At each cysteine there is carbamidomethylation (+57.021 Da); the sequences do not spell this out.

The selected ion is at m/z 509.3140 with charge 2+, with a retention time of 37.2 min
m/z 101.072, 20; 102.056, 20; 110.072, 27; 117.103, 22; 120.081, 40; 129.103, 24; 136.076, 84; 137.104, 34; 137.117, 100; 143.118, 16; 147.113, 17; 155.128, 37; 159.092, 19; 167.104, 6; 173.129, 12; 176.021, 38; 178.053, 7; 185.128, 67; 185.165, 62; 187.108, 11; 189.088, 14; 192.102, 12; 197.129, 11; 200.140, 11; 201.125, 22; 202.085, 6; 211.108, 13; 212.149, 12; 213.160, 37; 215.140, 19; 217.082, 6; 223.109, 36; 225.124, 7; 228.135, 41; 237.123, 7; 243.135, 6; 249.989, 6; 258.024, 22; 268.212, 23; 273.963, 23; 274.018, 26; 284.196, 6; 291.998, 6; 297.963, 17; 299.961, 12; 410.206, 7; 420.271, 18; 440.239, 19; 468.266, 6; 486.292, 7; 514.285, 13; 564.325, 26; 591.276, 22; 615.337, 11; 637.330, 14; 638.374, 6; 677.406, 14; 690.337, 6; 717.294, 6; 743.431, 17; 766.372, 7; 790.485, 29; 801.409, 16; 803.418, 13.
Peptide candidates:
* VQLISGPPAK[+8.0142] 0.85
Formula: C40[13C]6H80N10[15N]2O13 | Theoretical neutral mass: 1016.6110 Da | Error: +2.4 ppm | Intensity explained: 21% | Backbone bonds with an ion: 5 of 9 | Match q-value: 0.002 | Protein: Structural maintenance of chromosomes flexible hinge domain-containing protein 1 (SMCHD1, A6NHR9) | Precursor neutral mass: 1016.613 Da | Order not shown by the fragments: V1-Q2, S5-G6, P7-A9
Fragment assignments:
m/z 101.072, 20 imm. Q; 102.056, 20 n/a; 110.072, 27 n/a; 117.103, 22 n/a; 120.081, 40 n/a; 129.103, 24 n/a; 136.076, 84 n/a; 137.104, 34 n/a; 137.117, 100 y1-H2O; 143.118, 16 n/a; 147.113, 17 n/a; 155.128, 37 y1; 159.092, 19 n/a; 167.104, 6 n/a; 173.129, 12 n/a; 176.021, 38 n/a; 178.053, 7 n/a; 185.128, 67 n/a; 185.165, 62 n/a; 187.108, 11 n/a; 189.088, 14 n/a; 192.102, 12 n/a; 197.129, 11 n/a; 200.140, 11 a2; 201.125, 22 n/a; 202.085, 6 n/a; 211.108, 13 b2-NH3; 212.149, 12 n/a; 213.160, 37 n/a; 215.140, 19 n/a; 217.082, 6 n/a; 223.109, 36 n/a; 225.124, 7 n/a; 228.135, 41 b2; 237.123, 7 n/a; 243.135, 6 n/a; 249.989, 6 n/a; 258.024, 22 n/a; 268.212, 23 n/a; 273.963, 23 n/a; 274.018, 26 n/a; 284.196, 6 n/a; 291.998, 6 n/a; 297.963, 17 n/a; 299.961, 12 n/a; 410.206, 7 n/a; 420.271, 18 y4; 440.239, 19 n/a; 468.266, 6 n/a; 486.292, 7 n/a; 514.285, 13 n/a; 564.325, 26 y6; 591.276, 22 n/a; 615.337, 11 n/a; 637.330, 14 n/a; 638.374, 6 n/a; 677.406, 14 y7; 690.337, 6 n/a; 717.294, 6 n/a; 743.431, 17 n/a; 766.372, 7 n/a; 790.485, 29 n/a; 801.409, 16 n/a; 803.418, 13 n/a.

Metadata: The proteins had been digested by trypsin. Spectra from Q Exactive, fragmentation method HCD.